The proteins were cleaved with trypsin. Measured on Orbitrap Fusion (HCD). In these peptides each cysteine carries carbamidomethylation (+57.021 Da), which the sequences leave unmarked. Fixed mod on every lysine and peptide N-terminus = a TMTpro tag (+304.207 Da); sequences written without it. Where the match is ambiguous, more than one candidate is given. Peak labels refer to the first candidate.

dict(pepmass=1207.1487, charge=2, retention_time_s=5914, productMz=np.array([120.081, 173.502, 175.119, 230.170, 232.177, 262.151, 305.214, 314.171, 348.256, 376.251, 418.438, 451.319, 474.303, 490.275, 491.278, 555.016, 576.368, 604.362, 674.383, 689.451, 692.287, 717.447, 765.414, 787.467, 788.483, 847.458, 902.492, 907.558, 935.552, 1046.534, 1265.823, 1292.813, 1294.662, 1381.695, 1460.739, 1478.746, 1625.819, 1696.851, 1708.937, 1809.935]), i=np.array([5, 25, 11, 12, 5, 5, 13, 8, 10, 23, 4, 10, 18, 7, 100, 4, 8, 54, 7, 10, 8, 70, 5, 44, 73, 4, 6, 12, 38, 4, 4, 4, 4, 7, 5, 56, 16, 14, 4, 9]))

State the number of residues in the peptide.
Residue count: 20.

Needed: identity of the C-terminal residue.
The residue is arginine (R).

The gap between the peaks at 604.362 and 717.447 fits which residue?
gap=113.085; residue=leucine or isoleucine (L/I); residue mass=113.084

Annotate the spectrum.
  120.081 Imm-F
  175.119 y1
  262.151 y2
  305.214 intact tag
  314.171 int(LAE)
  348.256 a1
  376.251 b1
  474.303 y4
  491.278 b2
  576.368 a3
  604.362 b3
  674.383 y6
  689.451 a4
  717.447 b4
  787.467 y7
  788.483 b5
  902.492 y8
  907.558 a6
  935.552 b6
  1294.662 y12
  1381.695 y13
  1460.739 y14-18
  1478.746 y14
  1625.819 y15
  1696.851 y16
  1809.935 y17

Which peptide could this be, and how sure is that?
- ADILAFPSSGFTDLAEIVSR 99%

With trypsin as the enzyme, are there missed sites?
No missed sites.

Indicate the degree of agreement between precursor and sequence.
Taking 1207.1503 as the calculated m/z, the error equals -1.4 ppm.

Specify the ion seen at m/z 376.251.
m/z 376.251: b1, the first residue (A), charge 1+.

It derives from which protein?
Patatin-like phospholipase domain containing 6 (Pnpla6, M0R715), residues 1266 to 1285.